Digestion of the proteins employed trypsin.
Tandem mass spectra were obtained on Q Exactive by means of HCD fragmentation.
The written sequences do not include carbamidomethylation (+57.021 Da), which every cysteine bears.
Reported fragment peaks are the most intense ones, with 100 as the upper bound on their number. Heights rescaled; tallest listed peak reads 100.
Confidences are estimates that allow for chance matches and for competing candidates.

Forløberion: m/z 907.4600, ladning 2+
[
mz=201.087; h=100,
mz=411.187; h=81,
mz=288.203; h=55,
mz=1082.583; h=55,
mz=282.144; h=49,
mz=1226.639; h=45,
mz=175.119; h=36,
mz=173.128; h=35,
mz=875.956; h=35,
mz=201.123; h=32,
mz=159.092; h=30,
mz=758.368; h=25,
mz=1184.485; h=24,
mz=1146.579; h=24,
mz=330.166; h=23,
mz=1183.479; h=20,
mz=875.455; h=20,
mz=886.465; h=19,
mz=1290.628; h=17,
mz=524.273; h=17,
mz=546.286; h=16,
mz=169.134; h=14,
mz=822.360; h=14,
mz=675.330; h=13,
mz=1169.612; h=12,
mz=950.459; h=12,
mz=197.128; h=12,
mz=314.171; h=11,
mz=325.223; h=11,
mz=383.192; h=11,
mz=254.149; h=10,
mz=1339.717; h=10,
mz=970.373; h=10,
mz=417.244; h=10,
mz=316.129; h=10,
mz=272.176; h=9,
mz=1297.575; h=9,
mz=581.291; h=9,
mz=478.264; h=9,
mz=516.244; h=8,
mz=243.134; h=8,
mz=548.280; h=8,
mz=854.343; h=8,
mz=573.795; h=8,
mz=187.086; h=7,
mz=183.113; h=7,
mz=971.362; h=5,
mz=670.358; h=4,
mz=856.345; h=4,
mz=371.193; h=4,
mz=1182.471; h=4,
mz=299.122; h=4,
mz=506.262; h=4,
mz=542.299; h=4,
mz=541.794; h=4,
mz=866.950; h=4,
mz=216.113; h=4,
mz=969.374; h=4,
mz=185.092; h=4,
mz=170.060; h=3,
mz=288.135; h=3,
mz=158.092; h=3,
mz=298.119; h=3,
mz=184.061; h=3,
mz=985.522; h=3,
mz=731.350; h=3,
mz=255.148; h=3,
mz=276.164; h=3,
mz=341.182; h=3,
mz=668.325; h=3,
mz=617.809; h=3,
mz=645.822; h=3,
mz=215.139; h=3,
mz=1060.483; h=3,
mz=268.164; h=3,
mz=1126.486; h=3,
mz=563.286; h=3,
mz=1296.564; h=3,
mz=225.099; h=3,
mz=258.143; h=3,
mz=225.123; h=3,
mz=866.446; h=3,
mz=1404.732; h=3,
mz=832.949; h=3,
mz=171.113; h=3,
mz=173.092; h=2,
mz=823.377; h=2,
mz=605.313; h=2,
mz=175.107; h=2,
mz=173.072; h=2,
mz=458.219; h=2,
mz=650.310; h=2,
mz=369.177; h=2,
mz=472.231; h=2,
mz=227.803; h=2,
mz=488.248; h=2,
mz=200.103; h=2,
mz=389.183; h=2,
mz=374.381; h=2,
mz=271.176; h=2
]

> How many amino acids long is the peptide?
A total of 16 residues.

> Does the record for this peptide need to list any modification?
Yes, the peptide bears cyclisation to pyroglutamate on the N-terminus and oxidation on M11.

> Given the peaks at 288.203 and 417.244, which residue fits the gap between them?
Delta = 129.041; match: glutamate (E) (residue mass 129.043).

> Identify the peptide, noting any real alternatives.
* (pyro)-QVAELGSPVKM(ox)EEEIR, confident

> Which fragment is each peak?
y1-17 (158.09), y1 (175.12), a2 (183.11), a3 (254.15), internal LGS (258.14), y2-17 (271.18), b3 (282.14), y2 (288.20), internal AEL (314.17), internal PVK (325.22), internal GSPV (341.18), internal AELG (371.19), a4 (383.19), b4 (411.19), y3 (417.24), b5-18 (506.26), b5 (524.27), y9-64(2+) (541.79), y9-64(2+) M+1 (542.30), y4 (546.29), b6-18 (563.29), y9(2+) (573.80), b6 (581.29), y11(2+) (645.82), b7-18 (650.31), b7 (668.33), y5 (675.33), y13-17(2+) (758.37), y6 (822.36), prec-64(2+) (875.46), prec-64(2+) M+1 (875.96), y7-64 (886.47), y7 (950.46), y9-64 (1082.58), y9 (1146.58), y10-64 (1169.61), y11-64 (1226.64), y11 (1290.63), y12-64 (1339.72)

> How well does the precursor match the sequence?
We calculate m/z 907.4537, so the error is +7.0 ppm.

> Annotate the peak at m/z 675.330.
The ion observed at m/z 675.330 is y5. It represents the last 5 residues (EEEIR), charge 1+.

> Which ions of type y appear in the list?
y1, y2, y3, y4, y5, y6, y7, y9 and y11.

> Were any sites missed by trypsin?
1 missed, following K10.